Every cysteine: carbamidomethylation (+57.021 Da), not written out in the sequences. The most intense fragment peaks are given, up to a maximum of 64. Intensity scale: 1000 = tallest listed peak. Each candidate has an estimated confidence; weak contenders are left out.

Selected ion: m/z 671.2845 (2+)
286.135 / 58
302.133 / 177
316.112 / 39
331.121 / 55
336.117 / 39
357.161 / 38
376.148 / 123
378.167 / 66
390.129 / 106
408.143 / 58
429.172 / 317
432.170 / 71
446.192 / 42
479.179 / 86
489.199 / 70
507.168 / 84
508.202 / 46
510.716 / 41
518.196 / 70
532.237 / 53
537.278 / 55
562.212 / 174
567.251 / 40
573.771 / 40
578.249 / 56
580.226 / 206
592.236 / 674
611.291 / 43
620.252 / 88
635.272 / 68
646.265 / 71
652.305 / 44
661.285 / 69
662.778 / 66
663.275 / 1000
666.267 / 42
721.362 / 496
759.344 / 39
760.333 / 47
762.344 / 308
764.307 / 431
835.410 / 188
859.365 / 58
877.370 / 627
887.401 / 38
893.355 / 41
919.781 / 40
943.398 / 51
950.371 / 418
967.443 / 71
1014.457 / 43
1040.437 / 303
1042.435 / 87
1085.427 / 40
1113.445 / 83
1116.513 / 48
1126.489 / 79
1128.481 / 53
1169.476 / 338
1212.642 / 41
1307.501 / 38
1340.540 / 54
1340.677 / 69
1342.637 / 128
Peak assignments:
  429.172 y4+
  592.236 y5+ +Y
  663.275 y6+ +A
  762.344 y7+ +V
  877.370 y8+ +D
  1040.437 y9+ +Y
  1169.476 y10+ +E
  302.133 b3+ +TAE
  580.226 b5+ +YD
  859.365 y8-H2O+
  562.212 b5-H2O+
  661.285 b6-H2O+
  378.167 int YDV
  390.129 int EYD-H2O
  408.143 int EYD
  479.179 int AEYD
Suggested sequence: TAEYDVAYGESH
Posterior probability: 0.99
Modifications: none
Elemental formula: C58H80N14O23
Error: +1.8 ppm
Protein: Collagen alpha-1(VI) chain (COL6A1, P12109)
Location: 991-1002
Organism: Homo sapiens
Stretches of unproven order: T1-A2, G9-H12

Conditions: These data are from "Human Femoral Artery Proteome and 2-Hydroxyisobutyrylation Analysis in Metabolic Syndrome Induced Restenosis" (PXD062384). Organism: Homo sapiens. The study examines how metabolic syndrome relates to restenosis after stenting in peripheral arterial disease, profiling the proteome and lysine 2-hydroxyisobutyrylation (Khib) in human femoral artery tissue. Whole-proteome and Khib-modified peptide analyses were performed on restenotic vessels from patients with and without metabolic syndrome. The proteins underwent trypsin digestion. Measurements were performed with timsTOF Pro as the instrument. Charge deconvolution was applied to those fragments whose charge was readable.